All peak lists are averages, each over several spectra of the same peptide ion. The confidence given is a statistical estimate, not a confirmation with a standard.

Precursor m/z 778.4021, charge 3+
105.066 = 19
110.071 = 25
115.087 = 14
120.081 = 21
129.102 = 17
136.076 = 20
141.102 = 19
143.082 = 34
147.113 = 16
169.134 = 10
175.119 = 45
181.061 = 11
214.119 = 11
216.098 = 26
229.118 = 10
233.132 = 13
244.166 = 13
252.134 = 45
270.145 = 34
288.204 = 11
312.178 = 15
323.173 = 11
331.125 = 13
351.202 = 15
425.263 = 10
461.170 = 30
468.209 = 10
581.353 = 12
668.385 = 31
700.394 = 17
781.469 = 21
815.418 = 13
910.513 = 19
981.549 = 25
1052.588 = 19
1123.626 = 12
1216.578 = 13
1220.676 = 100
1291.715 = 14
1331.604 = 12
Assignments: 110.071 [imm. H], 115.087 [a2], 143.082 [b2], 175.119 [y1], 214.119 [b3], 252.134 [int(PAT-H2O)], 270.145 [int(PAT)], 461.170 [int(PSM(ox)E)], 581.353 [y5], 668.385 [y6], 781.469 [y7], 910.513 [y8], 981.549 [y9], 1052.588 [y10], 1123.626 [y11], 1220.676 [y12], 1291.715 [y13]
Best candidate: AAAPATVPSM(ox)EAPAAAEISGHIVR
Estimated confidence: 99%
Runners-up: none found
Modified residues: oxidation on M10
Intensity explained: 59%
Cleavages seen: 12 of 23
From protein: Biotin carboxyl carrier protein of acetyl-CoA carboxylase (accB, P0ABD8)
Position in protein: 61-84
Stretches of unproven order: P4-E11, G20-V23

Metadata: The biological material was derived from Escherichia coli. Fragmentation was done with HCD.